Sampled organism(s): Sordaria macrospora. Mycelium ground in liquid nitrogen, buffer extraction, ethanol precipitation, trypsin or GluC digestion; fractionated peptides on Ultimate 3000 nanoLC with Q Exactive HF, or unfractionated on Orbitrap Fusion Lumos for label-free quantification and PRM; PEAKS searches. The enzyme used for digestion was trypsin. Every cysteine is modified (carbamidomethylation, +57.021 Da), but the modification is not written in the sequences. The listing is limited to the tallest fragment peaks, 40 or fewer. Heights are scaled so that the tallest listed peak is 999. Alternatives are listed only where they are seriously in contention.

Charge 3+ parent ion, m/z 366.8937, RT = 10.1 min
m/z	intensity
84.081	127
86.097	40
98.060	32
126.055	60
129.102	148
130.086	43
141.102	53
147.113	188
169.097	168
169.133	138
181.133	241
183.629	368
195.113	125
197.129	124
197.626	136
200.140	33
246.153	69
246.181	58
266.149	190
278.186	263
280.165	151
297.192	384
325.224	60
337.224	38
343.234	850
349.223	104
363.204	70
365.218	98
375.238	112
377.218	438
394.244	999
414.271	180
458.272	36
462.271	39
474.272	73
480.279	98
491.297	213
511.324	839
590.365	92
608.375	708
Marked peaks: 147.113 -> y1+; 246.181 -> y2+; 343.234 -> y3+; 414.271 -> y4+; 511.324 -> y5+; 608.375 -> y6+; 200.140 -> b2+; 297.192 -> b3+; 394.244 -> b4+; 197.626 -> b4++; 491.297 -> b5+; 246.153 -> b5++; 129.102 -> y1-H2O+; 130.086 -> y1-NH3+; 325.224 -> y3-H2O+; 280.165 -> b3-NH3+; 377.218 -> b4-NH3+; 474.272 -> b5-NH3+; 141.102 -> int AP-CO; 169.097 -> int AP; 169.133 -> int PV-CO; 195.113 -> int PP; 197.129 -> int PV; 266.149 -> int APP; 363.204 -> int APPP; 365.218 -> int PAPV; 462.271 -> int PPAPV; 84.081 -> imm. K-NH3
Peptide call: KAPPPPPAPVK (high)
Elemental formula: C53H87N13O12
Share of listed intensity explained: 82%
Backbone bonds with an ion: 9 of 10
Source protein: thioredoxin-dependent peroxiredoxin (SMACR_05546, A0A8S8ZXN1)
Organism: Sordaria macrospora